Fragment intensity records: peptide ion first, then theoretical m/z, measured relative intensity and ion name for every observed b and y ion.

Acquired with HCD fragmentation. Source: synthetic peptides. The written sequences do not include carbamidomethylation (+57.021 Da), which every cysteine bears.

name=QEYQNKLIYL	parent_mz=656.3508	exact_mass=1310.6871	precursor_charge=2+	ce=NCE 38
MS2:
132.1019 / 240 (y1), 258.1085 / 320 (b2), 295.1652 / 999 (y2), 421.1718 / 280 (b3), 549.2303 / 90 (b4), 663.2733 / 110 (b5), 904.4523 / 180 (b7), 1017.5364 / 90 (b8)
END

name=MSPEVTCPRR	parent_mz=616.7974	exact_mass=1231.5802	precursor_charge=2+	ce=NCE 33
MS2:
175.1190 / 230 (y1), 219.0798 / 70 (b2), 394.7134 / 180 (y6²⁺), 428.2728 / 40 (y3), 445.1751 / 30 (b4), 507.7611 / 999 (y8²⁺), 544.2435 / 30 (b5), 551.2771 / 290 (y9²⁺)
588.3035 / 60 (y4), 689.3511 / 100 (y5), 788.4196 / 50 (y6), 917.4622 / 40 (y7), 1014.5150 / 80 (y8), 1058.4757 / 90 (b9)
END

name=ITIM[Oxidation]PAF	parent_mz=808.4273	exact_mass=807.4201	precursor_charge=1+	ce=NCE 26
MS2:
328.2231 / 70 (b3), 334.1761 / 370 (y3), 475.2585 / 999 (b4), 481.2115 / 220 (y4), 572.3112 / 30 (b5), 594.2956 / 70 (y5), 643.3484 / 150 (b6), 695.3433 / 20 (y6)
END

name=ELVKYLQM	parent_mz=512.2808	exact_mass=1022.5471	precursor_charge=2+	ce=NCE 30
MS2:
150.0583 / 999 (y1), 243.1339 / 390 (b2), 278.1169 / 230 (y2), 342.2024 / 50 (b3), 391.2010 / 20 (y3), 470.2973 / 30 (b4), 554.2643 / 40 (y4), 633.3607 / 130 (b5)
682.3593 / 350 (y5), 746.4447 / 200 (b6), 781.4277 / 410 (y6), 874.5033 / 80 (b7)
END

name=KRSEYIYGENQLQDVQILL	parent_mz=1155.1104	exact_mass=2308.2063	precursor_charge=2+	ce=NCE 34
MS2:
132.1019 / 20 (y1), 245.1860 / 260 (y2), 285.2033 / 120 (b2), 358.2700 / 40 (y3), 372.2354 / 30 (b3), 486.3286 / 90 (y4), 501.2780 / 230 (b4), 563.7800 / 40 (b9²⁺)
620.8015 / 100 (b10²⁺), 664.3413 / 300 (b5), 684.8307 / 330 (b11²⁺), 741.3728 / 300 (b12²⁺), 777.4254 / 649 (b6), 805.4021 / 270 (b13²⁺), 862.9156 / 999 (b14²⁺), 912.4498 / 589 (b15²⁺)
940.4887 / 400 (b7), 976.4791 / 609 (b16²⁺), 997.5101 / 80 (b8), 1033.0211 / 230 (b17²⁺), 1089.5631 / 80 (b18²⁺), 1126.5527 / 210 (b9), 1240.5957 / 110 (b10), 1368.6543 / 80 (b11)
1481.7383 / 40 (b12)
END

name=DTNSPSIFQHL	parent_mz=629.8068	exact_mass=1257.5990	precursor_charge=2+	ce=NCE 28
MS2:
132.1019 / 40 (y1), 217.0819 / 300 (b2), 269.1608 / 300 (y2), 331.1248 / 160 (b3), 397.2194 / 100 (y3), 418.1569 / 340 (b4), 421.2320 / 330 (y7²⁺), 464.7480 / 40 (y8²⁺)
521.7695 / 20 (y9²⁺), 544.2878 / 340 (y4), 564.2595 / 10 (b10²⁺), 657.3719 / 90 (y5), 744.4039 / 150 (y6), 841.4567 / 999 (y7), 928.4887 / 250 (y8), 1042.5316 / 120 (y9)
END

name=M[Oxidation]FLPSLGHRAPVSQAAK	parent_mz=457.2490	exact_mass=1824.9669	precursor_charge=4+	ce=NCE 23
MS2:
147.1128 / 30 (y1), 289.1870 / 20 (y3), 295.1111 / 30 (b2), 355.5368 / 20 (y10³⁺), 374.5440 / 40 (y11³⁺), 408.1952 / 60 (b3), 412.2387 / 20 (y12³⁺), 441.2494 / 999 (y13³⁺)
464.2722 / 20 (y9²⁺), 473.6003 / 549 (y14³⁺), 504.2776 / 60 (y5), 511.2950 / 200 (y15³⁺), 513.2697 / 10 (b14³⁺), 528.2764 / 30 (b9²⁺), 532.8016 / 60 (y10²⁺), 560.3177 / 30 (y16³⁺)
561.3123 / 230 (y11²⁺), 592.2800 / 20 (b5), 617.8544 / 40 (y12²⁺), 661.3704 / 40 (y13²⁺), 709.8968 / 70 (y14²⁺), 771.4359 / 20 (y8)
END

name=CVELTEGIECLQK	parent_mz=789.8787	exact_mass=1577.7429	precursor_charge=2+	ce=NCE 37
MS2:
147.1128 / 110 (y1), 260.1064 / 999 (b2), 275.1714 / 190 (y2), 388.2554 / 220 (y3), 389.1489 / 929 (b3), 502.2330 / 60 (b4), 548.2861 / 420 (y4), 677.3287 / 310 (y5)
790.4128 / 70 (y6), 847.4342 / 340 (y7), 976.4768 / 150 (y8), 1077.5245 / 260 (y9), 1190.6085 / 80 (y10), 1319.6511 / 80 (y11)
END

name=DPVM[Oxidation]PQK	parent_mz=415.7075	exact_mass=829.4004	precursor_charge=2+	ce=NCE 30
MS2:
147.1128 / 250 (y1), 213.0870 / 270 (b2), 275.1714 / 60 (y2), 309.6676 / 40 (y5²⁺), 312.1554 / 240 (b3), 358.1940 / 829 (y6²⁺), 372.2242 / 999 (y3), 459.1908 / 220 (b4)
519.2595 / 679 (y4), 618.3279 / 569 (y5), 715.3807 / 60 (y6)
END

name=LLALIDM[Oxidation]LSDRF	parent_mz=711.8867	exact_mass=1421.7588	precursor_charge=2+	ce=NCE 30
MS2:
166.0863 / 10 (y1), 227.1754 / 769 (b2), 298.2125 / 999 (b3), 322.1874 / 120 (y2), 411.2966 / 310 (b4), 437.2143 / 60 (y3), 450.2000 / 20 (y7²⁺), 506.7420 / 60 (y8²⁺)
524.2463 / 180 (y4), 524.3807 / 30 (b5), 563.2841 / 50 (y9²⁺), 598.8026 / 30 (y10²⁺), 637.3304 / 100 (y5), 639.4076 / 10 (b6), 655.3447 / 10 (y11²⁺), 784.3658 / 140 (y6)
786.4430 / 20 (b7), 899.3928 / 500 (y7), 1012.4768 / 390 (y8), 1125.5609 / 190 (y9), 1196.5980 / 320 (y10), 1309.6820 / 20 (y11)
END

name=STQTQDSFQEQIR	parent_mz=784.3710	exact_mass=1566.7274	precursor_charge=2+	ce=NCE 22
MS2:
175.1190 / 366 (y1), 189.0870 / 83 (b2), 288.2030 / 233 (y2), 317.1456 / 183 (b3), 416.2616 / 283 (y3), 418.1932 / 400 (b4), 545.3042 / 383 (y4), 546.2518 / 183 (b5)
575.7780 / 33 (y9²⁺), 626.3018 / 100 (y10²⁺), 661.2787 / 216 (b6), 673.3628 / 400 (y5), 690.3311 / 833 (y11²⁺), 740.8550 / 117 (y12²⁺), 748.3108 / 83 (b7), 820.4312 / 366 (y6)
895.3792 / 83 (b8), 907.4632 / 566 (y7), 1022.4902 / 999 (y8), 1150.5487 / 599 (y9), 1152.4803 / 100 (b10), 1251.5964 / 816 (y10), 1280.5389 / 83 (b11), 1379.6550 / 50 (y11)
1393.6230 / 150 (b12)
END

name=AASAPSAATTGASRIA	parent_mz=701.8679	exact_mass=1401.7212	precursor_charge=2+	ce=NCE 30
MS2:
143.0815 / 70 (b2), 230.1135 / 150 (b3), 301.1506 / 60 (b4), 398.2034 / 30 (b5), 446.2722 / 30 (y4), 485.2354 / 20 (b6), 517.3093 / 20 (y5), 551.7962 / 999 (y12²⁺)
556.2725 / 30 (b7), 574.3307 / 80 (y6), 587.3148 / 110 (y13²⁺), 627.3097 / 10 (b8), 675.3784 / 100 (y7), 776.4261 / 180 (y8), 847.4632 / 200 (y9), 918.5003 / 120 (y10)
1005.5323 / 110 (y11), 1102.5851 / 639 (y12), 1173.6222 / 20 (y13), 1260.6543 / 20 (y14)
END

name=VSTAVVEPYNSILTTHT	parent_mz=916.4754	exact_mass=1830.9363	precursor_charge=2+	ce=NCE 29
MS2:
187.1077 / 30 (b2), 257.1244 / 80 (y2), 288.1554 / 150 (b3), 358.1721 / 60 (y3), 359.1925 / 619 (b4), 458.2609 / 370 (b5), 459.2198 / 120 (y4), 557.3293 / 90 (b6)
572.3038 / 190 (y5), 573.7931 / 50 (y10²⁺), 772.4199 / 110 (y7), 886.4629 / 70 (y8), 1146.5790 / 999 (y10), 1147.5630 / 260 (b11), 1275.6216 / 470 (y11), 1374.6899 / 599 (y12)
1473.7584 / 140 (y13), 1474.7788 / 50 (b14)
END

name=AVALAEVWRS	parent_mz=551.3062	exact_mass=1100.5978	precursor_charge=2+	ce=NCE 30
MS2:
106.0499 / 30 (y1), 171.1128 / 669 (b2), 242.1499 / 739 (b3), 262.1510 / 80 (y2), 355.2340 / 130 (b4), 374.1928 / 20 (y6²⁺), 426.2711 / 40 (b5), 430.7349 / 30 (y7²⁺)
448.2303 / 220 (y3), 547.2987 / 240 (y4), 555.3137 / 30 (b6), 676.3413 / 470 (y5), 747.3784 / 999 (y6), 860.4625 / 370 (y7), 931.4996 / 769 (y8)
END